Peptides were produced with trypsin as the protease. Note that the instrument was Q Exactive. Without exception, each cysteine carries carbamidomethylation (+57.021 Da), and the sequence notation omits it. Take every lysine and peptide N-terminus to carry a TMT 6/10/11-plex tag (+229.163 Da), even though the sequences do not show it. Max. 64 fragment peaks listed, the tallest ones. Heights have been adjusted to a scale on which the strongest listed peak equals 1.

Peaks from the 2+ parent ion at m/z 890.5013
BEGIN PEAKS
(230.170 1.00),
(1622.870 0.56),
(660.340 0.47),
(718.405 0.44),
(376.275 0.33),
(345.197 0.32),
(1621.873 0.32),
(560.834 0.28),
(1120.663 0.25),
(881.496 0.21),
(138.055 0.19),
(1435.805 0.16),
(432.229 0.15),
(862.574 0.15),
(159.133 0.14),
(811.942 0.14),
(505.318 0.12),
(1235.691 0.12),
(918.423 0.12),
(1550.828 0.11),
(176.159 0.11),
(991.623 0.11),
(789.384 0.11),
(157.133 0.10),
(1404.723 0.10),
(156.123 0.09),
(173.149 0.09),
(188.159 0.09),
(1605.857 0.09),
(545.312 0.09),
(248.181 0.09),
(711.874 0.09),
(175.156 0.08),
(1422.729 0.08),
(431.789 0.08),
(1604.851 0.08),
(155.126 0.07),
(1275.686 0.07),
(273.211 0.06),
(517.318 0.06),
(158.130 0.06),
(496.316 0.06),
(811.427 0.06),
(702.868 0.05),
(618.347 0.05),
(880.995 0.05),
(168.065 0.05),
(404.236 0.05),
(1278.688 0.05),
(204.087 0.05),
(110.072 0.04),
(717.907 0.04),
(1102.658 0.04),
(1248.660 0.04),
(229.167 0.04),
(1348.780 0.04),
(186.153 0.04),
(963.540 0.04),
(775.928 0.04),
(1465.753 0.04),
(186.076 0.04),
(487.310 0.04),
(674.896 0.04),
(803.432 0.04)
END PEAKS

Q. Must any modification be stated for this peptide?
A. None to report.

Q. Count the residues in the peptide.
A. It contains 9 residues.

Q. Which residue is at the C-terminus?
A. Lysine, symbol K.

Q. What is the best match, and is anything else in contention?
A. DSLDEEKEK [99%]

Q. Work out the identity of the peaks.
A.
tag ion: 230.170
b1: 345.197
y1: 376.275
a2: 404.236
b2: 432.229
y2-H2O: 487.310
y4 2+: 496.316
y2: 505.318
a3: 517.318
b3: 545.312
y5 2+: 560.834
y6 2+: 618.347
b4: 660.340
y7 2+: 674.896
b8 2+: 702.868
y8 2+: 718.405
b5: 789.384
y3: 862.574
parent-H2O 2+: 881.496
b6: 918.423
y4: 991.623
y5-H2O: 1102.658
y5: 1120.663
y6: 1235.691
b7: 1275.686
y7: 1348.780
b8: 1404.723
y8: 1435.805

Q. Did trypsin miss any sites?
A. Yes; the enzyme missed 1, after K7.

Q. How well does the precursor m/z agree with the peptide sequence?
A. Theory gives m/z 890.5008; the error is then +0.6 ppm.

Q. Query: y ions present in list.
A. y1, y2, y3, y4, y5, y6, y7 and y8.

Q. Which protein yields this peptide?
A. ferroxidase (CP, A0A3Q1NJB1), residues 203 to 211.